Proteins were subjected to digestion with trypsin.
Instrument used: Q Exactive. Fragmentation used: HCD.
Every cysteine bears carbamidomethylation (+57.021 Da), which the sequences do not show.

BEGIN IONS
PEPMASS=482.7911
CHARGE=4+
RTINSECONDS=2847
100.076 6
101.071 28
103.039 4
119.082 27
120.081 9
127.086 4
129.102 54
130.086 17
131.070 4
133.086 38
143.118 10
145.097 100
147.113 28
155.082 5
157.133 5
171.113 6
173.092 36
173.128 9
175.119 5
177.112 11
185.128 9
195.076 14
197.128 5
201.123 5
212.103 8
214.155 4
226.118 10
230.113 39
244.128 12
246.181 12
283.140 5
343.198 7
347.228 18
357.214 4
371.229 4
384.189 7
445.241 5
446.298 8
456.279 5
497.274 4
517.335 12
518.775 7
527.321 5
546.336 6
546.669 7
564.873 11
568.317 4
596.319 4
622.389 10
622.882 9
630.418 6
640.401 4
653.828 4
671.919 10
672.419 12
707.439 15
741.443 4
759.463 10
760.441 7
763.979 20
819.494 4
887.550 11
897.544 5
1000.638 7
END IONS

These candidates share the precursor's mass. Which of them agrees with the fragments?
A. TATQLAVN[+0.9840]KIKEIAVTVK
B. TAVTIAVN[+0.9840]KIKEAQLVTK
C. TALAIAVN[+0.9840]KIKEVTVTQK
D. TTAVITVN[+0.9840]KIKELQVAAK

Which one? A, TATQLAVN[+0.9840]KIKEIAVTVK. Count the b and y ions that match: 15 for A, 3 for B, 4 for C and 2 for D.

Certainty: 98%
Fragment ions: imm(Q) = 101.07 | y1-H2O+ = 129.10 | y1-NH3+ = 130.09 | AV-CO internal = 143.12 | a2+ = 145.10 | y1+ = 147.11 | b2-H2O+ = 155.08 | LA-CO internal = 157.13 | AV internal = 171.11 | b2+ = 173.09 | VT-CO internal = 173.13 | LA internal = 185.13 | VT internal = 201.12 | TQ-H2O internal = 212.10 | TQ internal = 230.11 | N[+0.9840]K internal = 244.13 | y2+ = 246.18 | TQL internal = 343.20 | y3+ = 347.23 | N[+0.9840]KI internal = 357.21 | y7-H2O++ = 371.23 | b4-H2O+ = 384.19 | y4+ = 446.30 | VN[+0.9840]KI internal = 456.28 | b5-H2O+ = 497.27 | y5+ = 517.34 | y10++ = 564.87 | y11++ = 622.39 | y6+ = 630.42 | y12++ = 671.92 | y12++ 13C = 672.42 | y13++ = 707.44 | y7+ = 759.46 | y14++ = 763.98 | y15-NH3++ = 819.49 | y8+ = 887.55 | y9+ = 1000.64